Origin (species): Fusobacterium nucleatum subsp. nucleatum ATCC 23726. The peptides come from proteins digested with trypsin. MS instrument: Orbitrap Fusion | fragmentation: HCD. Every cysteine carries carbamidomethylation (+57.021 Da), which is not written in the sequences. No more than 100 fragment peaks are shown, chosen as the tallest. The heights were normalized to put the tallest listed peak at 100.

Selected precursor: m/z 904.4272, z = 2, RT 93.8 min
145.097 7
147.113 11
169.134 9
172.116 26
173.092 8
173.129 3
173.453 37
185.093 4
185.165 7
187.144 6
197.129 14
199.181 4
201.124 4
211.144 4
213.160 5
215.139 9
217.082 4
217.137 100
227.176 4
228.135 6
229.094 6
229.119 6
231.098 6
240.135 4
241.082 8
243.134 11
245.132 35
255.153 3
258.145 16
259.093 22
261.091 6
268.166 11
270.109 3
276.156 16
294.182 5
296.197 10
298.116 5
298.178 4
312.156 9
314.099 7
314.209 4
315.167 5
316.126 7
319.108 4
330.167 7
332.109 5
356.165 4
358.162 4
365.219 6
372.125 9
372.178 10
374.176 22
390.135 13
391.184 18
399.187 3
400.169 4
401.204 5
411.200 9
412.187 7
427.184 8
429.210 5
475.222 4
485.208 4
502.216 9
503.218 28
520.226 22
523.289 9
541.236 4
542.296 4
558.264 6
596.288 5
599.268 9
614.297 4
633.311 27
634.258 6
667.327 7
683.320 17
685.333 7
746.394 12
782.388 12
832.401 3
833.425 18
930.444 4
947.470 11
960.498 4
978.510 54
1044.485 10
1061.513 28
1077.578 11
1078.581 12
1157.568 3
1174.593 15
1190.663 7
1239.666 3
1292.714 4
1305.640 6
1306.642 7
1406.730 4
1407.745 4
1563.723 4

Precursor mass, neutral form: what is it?
Taking the proton mass 1.00728 off the m/z and then multiplying by 2 gives 1806.840 Da.

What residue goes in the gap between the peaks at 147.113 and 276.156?
Delta = 129.043; match: glutamate (E) (residue mass 129.043).

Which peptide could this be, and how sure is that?
MIEEMINNSLLEDEK
Chance of being right: 0.99

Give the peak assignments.
147.113 y1
276.156 y2
391.184 y3
520.226 y4
633.311 y5
746.394 y6
833.425 y7
947.470 y8
1061.513 y9
1174.593 y10
1305.640 y11
1563.723 y13
245.132 b2
374.176 b3
503.218 b4
634.258 b5
258.145 y2-H2O
502.216 y4-H2O
930.444 y8-NH3
1044.485 y9-NH3
1157.568 y10-NH3
356.165 b3-H2O
485.208 b4-H2O
217.137 a2
475.222 a4
173.129 SL-CO internal
199.181 LL-CO internal
201.124 SL internal
215.139 IE-CO internal
227.176 LL internal
228.135 IN internal
229.094 NN internal
231.098 EE-CO internal
241.082 EE-H2O internal
243.134 IE internal
259.093 EE internal
261.091 EM internal
296.197 SLL-H2O internal
298.116 NNS-H2O internal
314.209 SLL internal
315.167 NSL internal
316.126 NNS internal
358.162 LED internal
372.125 EEM-H2O internal
372.178 IEE internal
390.135 EEM internal
429.210 INNS internal
1306.642 y11 M+1